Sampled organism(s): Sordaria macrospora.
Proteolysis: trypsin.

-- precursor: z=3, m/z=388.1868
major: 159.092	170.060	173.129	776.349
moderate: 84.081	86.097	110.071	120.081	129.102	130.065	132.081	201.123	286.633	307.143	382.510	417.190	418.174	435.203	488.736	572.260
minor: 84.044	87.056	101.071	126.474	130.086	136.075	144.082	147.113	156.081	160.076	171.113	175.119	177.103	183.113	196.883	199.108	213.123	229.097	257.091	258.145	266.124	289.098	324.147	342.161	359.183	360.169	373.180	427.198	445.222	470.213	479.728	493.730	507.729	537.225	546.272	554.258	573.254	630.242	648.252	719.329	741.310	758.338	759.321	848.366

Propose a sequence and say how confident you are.
WSLGFHQC(+57.02)K
Estimated confidence: high

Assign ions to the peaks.
* 84.044 = imm(Q-NH3)
* 84.081 = imm(K-NH3)
* 86.097 = imm(L/I)
* 101.071 = imm(Q)
* 110.071 = imm(H)
* 120.081 = imm(F)
* 129.102 = y1-H2O
* 130.086 = y1-NH3
* 147.113 = y1
* 159.092 = imm(W)
* 171.113 = int LG
* 173.129 = int SL-CO
* 183.113 = int SL-H2O
* 201.123 = int SL
* 258.145 = int SLG
* 266.124 = int HQ
* 286.633 = y4^2+
* 289.098 = int QC(+57.02)
* 307.143 = y2
* 360.169 = y5^2+
* 382.510 = parent-NH3^3+
* 417.190 = y3-H2O
* 418.174 = y3-NH3
* 435.203 = y3
* 445.222 = y7^2+
* 470.213 = int GFHQ
* 479.728 = y8-H2O^2+
* 488.736 = y8^2+
* 572.260 = y4
* 719.329 = y5
* 759.321 = y6-NH3
* 776.349 = y6

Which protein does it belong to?
alpha-glucosidase (SMACR_08660, A0A8S8ZKC9), residues 274 to 282.